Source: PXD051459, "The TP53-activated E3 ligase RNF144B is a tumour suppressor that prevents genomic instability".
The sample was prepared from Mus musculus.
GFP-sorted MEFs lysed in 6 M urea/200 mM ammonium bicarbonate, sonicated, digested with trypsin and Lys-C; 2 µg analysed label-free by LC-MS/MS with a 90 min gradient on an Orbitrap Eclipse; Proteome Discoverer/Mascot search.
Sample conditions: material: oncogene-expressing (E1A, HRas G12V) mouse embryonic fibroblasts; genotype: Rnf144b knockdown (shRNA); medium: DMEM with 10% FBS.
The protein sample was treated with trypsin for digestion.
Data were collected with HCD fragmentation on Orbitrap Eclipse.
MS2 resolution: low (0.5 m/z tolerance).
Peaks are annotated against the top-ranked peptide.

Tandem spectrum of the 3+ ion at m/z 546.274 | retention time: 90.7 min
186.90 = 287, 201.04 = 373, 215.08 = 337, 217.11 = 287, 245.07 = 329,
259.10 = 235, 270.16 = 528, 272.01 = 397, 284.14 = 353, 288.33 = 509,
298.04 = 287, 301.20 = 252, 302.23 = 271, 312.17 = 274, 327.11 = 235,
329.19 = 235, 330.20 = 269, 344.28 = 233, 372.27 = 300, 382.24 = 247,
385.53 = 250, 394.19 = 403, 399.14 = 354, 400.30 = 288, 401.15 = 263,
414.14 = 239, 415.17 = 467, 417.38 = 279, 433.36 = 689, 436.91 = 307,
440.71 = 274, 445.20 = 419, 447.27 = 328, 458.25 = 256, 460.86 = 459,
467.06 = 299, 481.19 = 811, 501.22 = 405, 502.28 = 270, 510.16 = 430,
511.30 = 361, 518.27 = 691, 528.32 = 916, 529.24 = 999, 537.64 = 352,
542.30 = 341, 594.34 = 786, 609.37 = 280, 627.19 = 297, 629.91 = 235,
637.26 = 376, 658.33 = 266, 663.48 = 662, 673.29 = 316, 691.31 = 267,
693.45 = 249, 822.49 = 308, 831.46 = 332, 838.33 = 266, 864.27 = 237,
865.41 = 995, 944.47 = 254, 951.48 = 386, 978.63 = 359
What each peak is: 394.19 is y3 +SC[+57.0215]K; 481.19 is y4 +S; 594.34 is y5 +L; 693.45 is y6 +V; 865.41 is y8 +GD; 433.36 is y8++; 259.10 is b2 +EE; 372.27 is b3 +I; 673.29 is b6 +STL; 415.17 is b8++ +VG; 944.47 is b9 +D; 344.28 is a3
Peptide candidates: {"EEISTLVGDVLSSC[+57.0215]K": 0.99}
PTMs: carbamidomethylation on C14
Elemental formula: C68H117N17O27S
Intensity explained: 24%
Bond coverage: 9 of 14
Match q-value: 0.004
Protein match: tRNA (guanine(6)-N(2))-methyltransferase THUMP3 (Thumpd3, P97770)
Residues: 197-211
Species: Mus musculus